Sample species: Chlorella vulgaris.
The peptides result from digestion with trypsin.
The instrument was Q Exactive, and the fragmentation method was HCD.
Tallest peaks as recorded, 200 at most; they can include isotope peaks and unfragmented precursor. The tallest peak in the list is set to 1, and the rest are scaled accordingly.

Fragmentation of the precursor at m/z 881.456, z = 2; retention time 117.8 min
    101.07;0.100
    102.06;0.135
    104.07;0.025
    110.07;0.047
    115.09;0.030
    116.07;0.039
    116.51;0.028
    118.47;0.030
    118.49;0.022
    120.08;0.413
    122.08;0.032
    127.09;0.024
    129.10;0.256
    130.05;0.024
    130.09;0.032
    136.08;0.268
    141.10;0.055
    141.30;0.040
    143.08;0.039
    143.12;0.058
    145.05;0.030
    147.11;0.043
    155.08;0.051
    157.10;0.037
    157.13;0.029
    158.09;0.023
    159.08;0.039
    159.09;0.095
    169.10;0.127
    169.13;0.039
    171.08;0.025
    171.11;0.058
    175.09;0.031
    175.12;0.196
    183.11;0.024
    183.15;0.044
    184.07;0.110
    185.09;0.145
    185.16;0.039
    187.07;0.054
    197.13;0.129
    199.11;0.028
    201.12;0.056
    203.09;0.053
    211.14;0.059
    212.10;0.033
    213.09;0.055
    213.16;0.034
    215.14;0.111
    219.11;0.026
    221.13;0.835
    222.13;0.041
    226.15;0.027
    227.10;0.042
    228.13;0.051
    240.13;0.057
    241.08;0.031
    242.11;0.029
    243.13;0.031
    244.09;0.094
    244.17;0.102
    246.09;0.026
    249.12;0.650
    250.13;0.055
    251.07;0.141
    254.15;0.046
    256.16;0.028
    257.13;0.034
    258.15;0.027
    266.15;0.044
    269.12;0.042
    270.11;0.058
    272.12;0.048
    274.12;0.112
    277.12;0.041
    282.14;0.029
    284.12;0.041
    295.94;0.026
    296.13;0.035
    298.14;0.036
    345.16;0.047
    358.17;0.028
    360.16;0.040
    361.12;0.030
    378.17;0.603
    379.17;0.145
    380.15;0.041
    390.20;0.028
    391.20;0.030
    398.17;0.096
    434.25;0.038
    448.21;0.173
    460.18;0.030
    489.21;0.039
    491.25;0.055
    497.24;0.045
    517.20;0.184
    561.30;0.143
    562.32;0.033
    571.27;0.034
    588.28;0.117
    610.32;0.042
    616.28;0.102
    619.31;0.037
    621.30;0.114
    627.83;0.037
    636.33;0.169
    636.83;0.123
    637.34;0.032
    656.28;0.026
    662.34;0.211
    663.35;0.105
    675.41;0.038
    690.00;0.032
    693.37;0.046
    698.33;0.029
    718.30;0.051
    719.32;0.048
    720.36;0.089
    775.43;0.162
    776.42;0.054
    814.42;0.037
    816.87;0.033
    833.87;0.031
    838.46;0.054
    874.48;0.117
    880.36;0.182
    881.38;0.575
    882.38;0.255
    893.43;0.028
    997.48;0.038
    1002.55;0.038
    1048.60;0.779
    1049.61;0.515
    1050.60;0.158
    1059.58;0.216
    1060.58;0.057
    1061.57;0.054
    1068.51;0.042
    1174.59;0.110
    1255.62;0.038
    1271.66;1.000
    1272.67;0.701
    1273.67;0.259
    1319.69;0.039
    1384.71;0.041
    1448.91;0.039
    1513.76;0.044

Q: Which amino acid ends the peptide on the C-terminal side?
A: Arginine, i.e. R.

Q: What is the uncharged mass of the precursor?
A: Evaluating 2 × (m/z − 1.00728) gives 1760.897 Da.

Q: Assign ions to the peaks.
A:
y1	175.12
y3	391.20
y4	448.21
y5	561.30
y6	662.34
y7	775.43
y8	874.48
y9	1002.55
y10	1059.58
y11	1174.59
y12	1271.66
y12 2+	636.33
y14	1513.76
b2	249.12
b3	378.17
b4	491.25
y1-NH3	158.09
y12-NH3 2+	627.83
b3-H2O	360.16
a2	221.13
internal-IG-CO	143.12
internal-IG	171.11
internal-LP-CO	183.15
internal-PD-CO	185.09
internal-VI-CO	185.16
internal-IT-H2O	197.13
internal-LP	211.14
internal-PD	213.09
internal-VI	213.16
internal-IT	215.14
internal-QV	228.13
internal-IGS-H2O	240.13
internal-EL	243.13
internal-IGS	258.15
internal-PDG	270.11
internal-FE	277.12
internal-PDGQ	398.17
internal-PDGQVI	610.32
immonium Q	101.07
immonium E	102.06
immonium F	120.08
a2 isotope	222.13
b2 isotope	250.13
b3 isotope	379.17
y12 2+ isotope	636.83
y12 2+ 2nd isotope	637.34
y6 isotope	663.35
y10 isotope	1060.58
y12 isotope	1272.67
y12 2nd isotope	1273.67

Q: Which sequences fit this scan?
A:
1. TFELPDGQVITIGSER, very high

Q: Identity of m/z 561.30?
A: m/z 561.30 is labelled y5, which refers to the last 5 residues (IGSER), charge 1+.

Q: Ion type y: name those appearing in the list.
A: y1, y3, y4, y5, y6, y7, y8, y9, y10, y11, y12 and y14.